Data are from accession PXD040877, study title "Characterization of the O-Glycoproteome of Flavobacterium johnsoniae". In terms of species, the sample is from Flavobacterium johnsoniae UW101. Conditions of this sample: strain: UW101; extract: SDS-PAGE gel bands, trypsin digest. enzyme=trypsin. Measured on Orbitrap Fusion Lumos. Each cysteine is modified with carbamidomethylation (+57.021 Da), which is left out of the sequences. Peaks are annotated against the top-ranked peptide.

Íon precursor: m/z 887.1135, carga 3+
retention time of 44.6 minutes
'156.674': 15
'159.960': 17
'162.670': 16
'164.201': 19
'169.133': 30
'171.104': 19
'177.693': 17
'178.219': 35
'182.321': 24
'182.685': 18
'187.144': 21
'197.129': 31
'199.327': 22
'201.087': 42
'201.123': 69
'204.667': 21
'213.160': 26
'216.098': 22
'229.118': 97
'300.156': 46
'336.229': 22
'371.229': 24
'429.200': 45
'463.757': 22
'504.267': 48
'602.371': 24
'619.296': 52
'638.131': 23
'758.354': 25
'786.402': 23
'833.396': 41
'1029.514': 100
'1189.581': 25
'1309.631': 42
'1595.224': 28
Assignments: {"504.267": "y4+", "619.296": "y5+ +N[+0.9840]", "833.396": "y7+ +VD", "1029.514": "y9+ +PV", "229.118": "b2+ +DL", "300.156": "b3+ +A", "429.200": "b4+ +E", "1309.631": "b11+", "371.229": "y3-H2O+", "201.123": "a2+", "169.133": "internal PV-CO", "197.129": "internal PV", "201.087": "internal AE"}
Possible identities: {"DLAEIFSKEEFHALPVVDN[+0.9840]DELK": "probable, 90%"}
Theoretical neutral mass: 2658.3065 Da
Error: +4.6 ppm
Share of listed intensity explained: 58%
Bonds covered: 8 of 22
From protein: CBS domain containing protein (Fjoh_1068, A5FL09)
Species: Flavobacterium johnsoniae
Measured neutral mass: 2658.319 Da